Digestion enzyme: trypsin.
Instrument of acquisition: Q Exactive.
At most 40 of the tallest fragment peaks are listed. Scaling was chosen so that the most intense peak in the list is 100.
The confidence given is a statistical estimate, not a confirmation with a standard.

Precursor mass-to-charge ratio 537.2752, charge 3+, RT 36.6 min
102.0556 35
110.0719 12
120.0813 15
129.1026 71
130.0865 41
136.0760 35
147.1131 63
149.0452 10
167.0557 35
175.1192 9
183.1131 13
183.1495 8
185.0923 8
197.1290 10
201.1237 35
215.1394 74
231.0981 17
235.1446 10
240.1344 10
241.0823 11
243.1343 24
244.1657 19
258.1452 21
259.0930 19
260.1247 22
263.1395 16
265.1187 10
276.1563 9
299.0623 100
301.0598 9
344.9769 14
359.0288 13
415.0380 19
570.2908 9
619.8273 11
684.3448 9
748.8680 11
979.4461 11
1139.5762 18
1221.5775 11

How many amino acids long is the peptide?
13 amino acid residues.

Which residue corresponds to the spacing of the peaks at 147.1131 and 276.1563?
The gap amounts to 129.0432; the matching residue is glutamine (Q) with deamidation at residue mass 129.0426.

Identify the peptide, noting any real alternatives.
LEEVNTYRTDLQ[Deamidated]K [probable]; alternatively LEEVN[Deamidated]TYRTDLQK [outside chance]

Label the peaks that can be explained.
y1 at 147.1131, y2 at 276.1563, y9 at 1139.5762, y9 2+ at 570.2908, y10 2+ at 619.8273, y11 2+ at 684.3448, y12 2+ at 748.8680, b2 at 243.1343, b10 at 1221.5775, y1-H2O at 129.1026, y1-NH3 at 130.0865, y2-H2O at 258.1452, a2 at 215.1394, imm E at 102.0556, imm Y at 136.0760

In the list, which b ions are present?
b2 and b10.

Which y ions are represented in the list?
y1, y2, y9, y10, y11 and y12.

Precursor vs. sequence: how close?
Calculated m/z 537.2738 implies an error of +2.6 ppm.